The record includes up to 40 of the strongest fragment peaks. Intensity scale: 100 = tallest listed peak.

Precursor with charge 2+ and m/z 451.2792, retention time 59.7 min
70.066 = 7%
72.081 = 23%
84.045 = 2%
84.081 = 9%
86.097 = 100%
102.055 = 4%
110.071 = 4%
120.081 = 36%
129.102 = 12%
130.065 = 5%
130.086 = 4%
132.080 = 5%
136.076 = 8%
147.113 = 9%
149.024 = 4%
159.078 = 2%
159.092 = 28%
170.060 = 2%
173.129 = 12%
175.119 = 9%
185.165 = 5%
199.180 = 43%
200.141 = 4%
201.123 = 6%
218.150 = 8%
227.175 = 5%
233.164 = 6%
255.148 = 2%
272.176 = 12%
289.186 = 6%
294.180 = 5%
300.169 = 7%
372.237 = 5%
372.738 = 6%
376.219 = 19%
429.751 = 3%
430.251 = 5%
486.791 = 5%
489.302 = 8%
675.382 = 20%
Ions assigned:
147.113,y1
218.150,y2
289.186,y3
376.219,y4
489.302,y5
675.382,y6
227.175,b2
129.102,y1-H2O
130.086,y1-NH3
200.141,y2-H2O
201.123,y2-NH3
199.180,a2
159.078,SA internal
272.176,IW-CO internal
300.169,IW internal
84.081,K-NH3 immonium
86.097,L/I immonium
159.092,W immonium
Sequences that fit:
1) LIWISAAK [99%]
Calculated monoisotopic mass: 900.5433 Da
Share of listed intensity explained: 65%
Bond coverage: 6 of 7
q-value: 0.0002
Organism: Dreissena polymorpha
Precursor neutral mass: 900.544 Da
Order not shown by the fragments: none

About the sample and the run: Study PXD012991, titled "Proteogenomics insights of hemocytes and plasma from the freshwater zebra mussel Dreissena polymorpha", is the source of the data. Material from Dreissena polymorpha was analysed. The enzyme used for digestion was trypsin. Instrument | Q Exactive.